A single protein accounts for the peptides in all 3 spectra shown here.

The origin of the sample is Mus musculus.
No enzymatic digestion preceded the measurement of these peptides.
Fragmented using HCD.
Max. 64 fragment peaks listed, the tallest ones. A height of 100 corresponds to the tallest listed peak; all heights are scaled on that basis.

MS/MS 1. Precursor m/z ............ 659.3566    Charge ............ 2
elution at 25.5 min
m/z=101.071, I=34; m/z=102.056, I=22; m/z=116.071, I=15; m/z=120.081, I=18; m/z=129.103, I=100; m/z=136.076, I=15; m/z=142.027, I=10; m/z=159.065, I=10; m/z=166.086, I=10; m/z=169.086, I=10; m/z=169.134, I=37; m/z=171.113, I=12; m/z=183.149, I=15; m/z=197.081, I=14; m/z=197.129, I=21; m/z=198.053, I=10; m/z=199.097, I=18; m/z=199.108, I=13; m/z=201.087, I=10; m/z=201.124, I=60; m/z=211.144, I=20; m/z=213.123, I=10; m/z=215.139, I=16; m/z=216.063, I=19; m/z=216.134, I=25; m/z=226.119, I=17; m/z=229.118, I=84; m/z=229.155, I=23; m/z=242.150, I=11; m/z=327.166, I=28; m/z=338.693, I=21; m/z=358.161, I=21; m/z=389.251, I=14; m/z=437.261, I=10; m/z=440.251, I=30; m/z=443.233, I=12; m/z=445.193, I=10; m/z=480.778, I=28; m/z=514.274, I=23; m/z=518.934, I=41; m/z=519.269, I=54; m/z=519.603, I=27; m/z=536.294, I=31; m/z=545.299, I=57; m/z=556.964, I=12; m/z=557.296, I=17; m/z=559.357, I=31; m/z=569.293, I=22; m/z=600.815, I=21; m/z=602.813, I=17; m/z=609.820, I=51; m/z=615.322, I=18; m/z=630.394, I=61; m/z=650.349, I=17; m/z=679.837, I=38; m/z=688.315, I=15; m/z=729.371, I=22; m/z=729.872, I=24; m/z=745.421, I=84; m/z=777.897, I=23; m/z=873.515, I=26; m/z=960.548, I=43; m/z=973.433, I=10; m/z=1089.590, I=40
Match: VEESKDAGIRTL
Posterior probability: 99%
What each peak is:
* 389.251 = y3
* 559.357 = y5
* 630.394 = y6
* 745.421 = y7
* 873.515 = y8
* 437.261 = y8++
* 960.548 = y9
* 480.778 = y9++
* 1089.590 = y10
* 545.299 = y10++
* 609.820 = y11++
* 229.118 = b2
* 358.161 = b3
* 445.193 = b4
* 688.315 = b6
* 215.139 = y2-H2O
* 536.294 = y10-H2O++
* 600.815 = y11-H2O++
* 201.124 = a2
* 650.349 = precursor-H2O++
* 171.113 = internal GI
* 216.134 = internal SK
* 242.150 = internal AGI
* 102.056 = Imm-E

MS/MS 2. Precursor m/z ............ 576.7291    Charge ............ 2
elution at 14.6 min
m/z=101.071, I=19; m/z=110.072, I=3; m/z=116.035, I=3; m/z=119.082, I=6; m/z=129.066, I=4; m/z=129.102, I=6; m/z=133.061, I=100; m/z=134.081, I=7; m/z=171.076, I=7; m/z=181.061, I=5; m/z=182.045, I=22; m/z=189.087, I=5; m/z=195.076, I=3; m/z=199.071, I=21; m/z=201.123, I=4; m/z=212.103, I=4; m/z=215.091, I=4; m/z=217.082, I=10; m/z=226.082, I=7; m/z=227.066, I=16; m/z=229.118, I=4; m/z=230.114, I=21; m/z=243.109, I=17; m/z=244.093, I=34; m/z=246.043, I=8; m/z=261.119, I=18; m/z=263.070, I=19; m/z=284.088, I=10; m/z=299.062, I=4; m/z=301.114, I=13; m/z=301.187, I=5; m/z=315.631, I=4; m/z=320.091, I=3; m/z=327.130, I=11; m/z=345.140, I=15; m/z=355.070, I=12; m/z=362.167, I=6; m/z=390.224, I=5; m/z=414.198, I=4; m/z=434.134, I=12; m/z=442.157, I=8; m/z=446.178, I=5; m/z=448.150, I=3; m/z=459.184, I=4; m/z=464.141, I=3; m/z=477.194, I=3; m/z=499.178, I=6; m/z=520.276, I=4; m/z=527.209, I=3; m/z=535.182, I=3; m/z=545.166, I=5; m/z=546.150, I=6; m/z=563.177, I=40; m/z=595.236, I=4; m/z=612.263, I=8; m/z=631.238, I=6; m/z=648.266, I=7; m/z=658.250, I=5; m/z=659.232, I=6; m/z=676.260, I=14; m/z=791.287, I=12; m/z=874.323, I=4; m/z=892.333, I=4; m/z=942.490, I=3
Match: DM[Oxidation]GNEIDTQN
Posterior probability: 99%
What each peak is:
* 133.061 = y1
* 261.119 = y2
* 362.167 = y3
* 477.194 = y4
* 263.070 = b2
* 320.091 = b3
* 434.134 = b4
* 563.177 = b5
* 676.260 = b6
* 791.287 = b7
* 892.333 = b8
* 116.035 = y1-NH3
* 243.109 = y2-H2O
* 244.093 = y2-NH3
* 345.140 = y3-NH3
* 459.184 = y4-H2O
* 199.071 = b2-CH4SO
* 499.178 = b5-CH4SO
* 545.166 = b5-H2O
* 546.150 = b5-NH3
* 612.263 = b6-CH4SO
* 658.250 = b6-H2O
* 659.232 = b6-NH3
* 874.323 = b8-H2O
* 535.182 = a5
* 648.266 = a6
* 189.087 = internal DT-CO
* 201.123 = internal ID-CO
* 212.103 = internal TQ-H2O
* 217.082 = internal DT
* 229.118 = internal ID
* 230.114 = internal TQ
* 301.114 = internal GNE
* 414.198 = internal GNEI
* 448.150 = internal M[Oxidation]GNE
* 101.071 = Imm-Q

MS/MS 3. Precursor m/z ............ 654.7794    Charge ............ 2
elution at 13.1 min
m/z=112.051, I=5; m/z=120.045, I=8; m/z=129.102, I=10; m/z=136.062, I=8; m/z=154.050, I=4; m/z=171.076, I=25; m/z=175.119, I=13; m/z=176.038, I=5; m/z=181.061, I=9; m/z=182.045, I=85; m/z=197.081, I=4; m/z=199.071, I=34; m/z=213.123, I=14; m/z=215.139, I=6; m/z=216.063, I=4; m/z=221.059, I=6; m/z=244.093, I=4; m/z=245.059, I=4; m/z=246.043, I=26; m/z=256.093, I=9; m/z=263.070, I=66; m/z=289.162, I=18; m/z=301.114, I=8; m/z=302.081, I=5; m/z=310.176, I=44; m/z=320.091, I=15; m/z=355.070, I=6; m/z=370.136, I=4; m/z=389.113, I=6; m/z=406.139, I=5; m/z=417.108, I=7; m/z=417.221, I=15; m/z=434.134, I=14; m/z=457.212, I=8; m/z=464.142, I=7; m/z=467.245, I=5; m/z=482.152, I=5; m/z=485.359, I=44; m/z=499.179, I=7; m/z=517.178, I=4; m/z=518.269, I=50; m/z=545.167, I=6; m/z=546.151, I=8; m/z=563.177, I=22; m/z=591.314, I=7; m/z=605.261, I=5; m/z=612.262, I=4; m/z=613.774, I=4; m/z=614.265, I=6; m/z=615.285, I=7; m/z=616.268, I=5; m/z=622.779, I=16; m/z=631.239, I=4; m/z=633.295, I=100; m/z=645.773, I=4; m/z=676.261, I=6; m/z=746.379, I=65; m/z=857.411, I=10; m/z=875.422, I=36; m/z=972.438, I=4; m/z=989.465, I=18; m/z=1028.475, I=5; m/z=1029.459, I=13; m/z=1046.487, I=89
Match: DM[Oxidation]GNEIDTQNR
Posterior probability: 99%
What each peak is:
* 175.119 = y1
* 289.162 = y2
* 417.221 = y3
* 518.269 = y4
* 633.295 = y5
* 746.379 = y6
* 875.422 = y7
* 989.465 = y8
* 1046.487 = y9
* 263.070 = b2
* 320.091 = b3
* 434.134 = b4
* 563.177 = b5
* 676.261 = b6
* 615.285 = y5-H2O
* 616.268 = y5-NH3
* 857.411 = y7-H2O
* 972.438 = y8-NH3
* 1028.475 = y9-H2O
* 1029.459 = y9-NH3
* 199.071 = b2-CH4SO
* 245.059 = b2-H2O
* 256.093 = b3-CH4SO
* 302.081 = b3-H2O
* 370.136 = b4-CH4SO
* 417.108 = b4-NH3
* 499.179 = b5-CH4SO
* 545.167 = b5-H2O
* 546.151 = b5-NH3
* 612.262 = b6-CH4SO
* 406.139 = a4
* 622.779 = precursor-CH4SO++
* 645.773 = precursor-H2O++
* 244.093 = internal NE
* 301.114 = internal GNE

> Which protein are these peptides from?
Synaptosomal-associated protein 25 (Snap25, P60879).

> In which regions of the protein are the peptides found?
VEESKDAGIRTL (36-47), DMGNEIDTQN (166-175), DMGNEIDTQNR (166-176).

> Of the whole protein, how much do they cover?
23 of its 206 residues (11%).